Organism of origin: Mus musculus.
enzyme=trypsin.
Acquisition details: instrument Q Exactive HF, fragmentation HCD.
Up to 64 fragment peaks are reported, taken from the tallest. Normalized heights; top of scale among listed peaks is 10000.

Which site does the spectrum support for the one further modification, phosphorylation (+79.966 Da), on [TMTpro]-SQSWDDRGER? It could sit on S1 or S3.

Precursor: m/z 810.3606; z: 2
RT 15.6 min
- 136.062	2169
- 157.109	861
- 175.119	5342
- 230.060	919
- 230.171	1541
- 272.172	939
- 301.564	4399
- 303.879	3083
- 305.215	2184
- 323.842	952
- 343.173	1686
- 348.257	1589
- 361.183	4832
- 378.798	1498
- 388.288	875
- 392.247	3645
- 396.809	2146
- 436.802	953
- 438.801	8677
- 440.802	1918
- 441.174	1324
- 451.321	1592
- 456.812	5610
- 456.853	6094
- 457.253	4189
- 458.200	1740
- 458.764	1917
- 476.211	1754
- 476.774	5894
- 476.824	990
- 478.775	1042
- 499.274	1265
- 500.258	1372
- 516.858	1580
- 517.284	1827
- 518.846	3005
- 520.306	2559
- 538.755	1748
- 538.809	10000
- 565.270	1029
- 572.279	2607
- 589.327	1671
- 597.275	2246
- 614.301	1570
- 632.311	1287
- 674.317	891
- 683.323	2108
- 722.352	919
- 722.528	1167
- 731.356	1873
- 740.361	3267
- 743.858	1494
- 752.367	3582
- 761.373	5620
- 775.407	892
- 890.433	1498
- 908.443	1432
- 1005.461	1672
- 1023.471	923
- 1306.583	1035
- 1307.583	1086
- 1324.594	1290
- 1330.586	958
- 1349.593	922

Looking at b1 at 392.247 and b2 at 520.306, the match is with S3, not with S1. The modification is on S3: [TMTpro]-SQS[Phospho]WDDRGER.

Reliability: 99%
Peak assignments: 157.109 y1-18 | 175.119 y1 | 305.215 intact tag | 343.173 y3-18 | 361.183 y3 | 392.247 b1 | 458.200 DRGE internal | 499.274 y4-18 | 500.258 y4-17 | 517.284 y4 | 520.306 b2 | 589.327 b3-98 | 614.301 y5-18 | 632.311 y5 | 674.317 b9-98(2+) | 761.373 parent-98(2+) | 775.407 b4-98 | 890.433 b5-98 | 1005.461 b6-98